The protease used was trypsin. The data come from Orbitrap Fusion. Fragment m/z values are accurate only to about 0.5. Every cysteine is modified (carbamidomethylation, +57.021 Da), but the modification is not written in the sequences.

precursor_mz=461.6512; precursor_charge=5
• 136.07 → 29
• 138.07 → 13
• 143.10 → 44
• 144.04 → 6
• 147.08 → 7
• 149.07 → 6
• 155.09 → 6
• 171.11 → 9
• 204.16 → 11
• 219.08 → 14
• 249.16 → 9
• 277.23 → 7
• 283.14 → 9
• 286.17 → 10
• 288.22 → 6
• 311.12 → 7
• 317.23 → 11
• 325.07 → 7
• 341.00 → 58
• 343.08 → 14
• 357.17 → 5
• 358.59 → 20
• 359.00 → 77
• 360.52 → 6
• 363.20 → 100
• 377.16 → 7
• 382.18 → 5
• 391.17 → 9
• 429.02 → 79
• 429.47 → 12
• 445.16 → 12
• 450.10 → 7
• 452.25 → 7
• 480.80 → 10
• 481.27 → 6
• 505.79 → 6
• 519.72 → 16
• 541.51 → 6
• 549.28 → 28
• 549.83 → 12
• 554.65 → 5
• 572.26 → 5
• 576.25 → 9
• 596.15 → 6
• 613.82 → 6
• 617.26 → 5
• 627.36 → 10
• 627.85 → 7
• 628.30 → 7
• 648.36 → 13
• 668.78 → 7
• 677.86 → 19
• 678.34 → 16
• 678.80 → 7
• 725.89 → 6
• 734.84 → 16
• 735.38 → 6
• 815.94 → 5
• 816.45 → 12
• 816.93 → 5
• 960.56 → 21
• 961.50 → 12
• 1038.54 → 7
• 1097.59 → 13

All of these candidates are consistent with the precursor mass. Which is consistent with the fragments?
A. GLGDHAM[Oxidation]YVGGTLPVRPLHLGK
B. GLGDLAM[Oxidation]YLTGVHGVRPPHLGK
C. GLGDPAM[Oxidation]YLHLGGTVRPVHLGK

GLGDLAM[Oxidation]YLTGVHGVRPPHLGK (B).

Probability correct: 99%
Annotated peaks:
143.10	a2
136.07	immonium Y
549.28	y10²⁺
960.56	y9
677.86	y13²⁺
734.84	y14²⁺
343.08	b4
1097.59	y10
648.36	y6
961.50	y9 13C
816.45	y15²⁺
204.16	y2
317.23	y3
627.36	y12²⁺
480.80	y9²⁺
171.11	b2
147.08	y1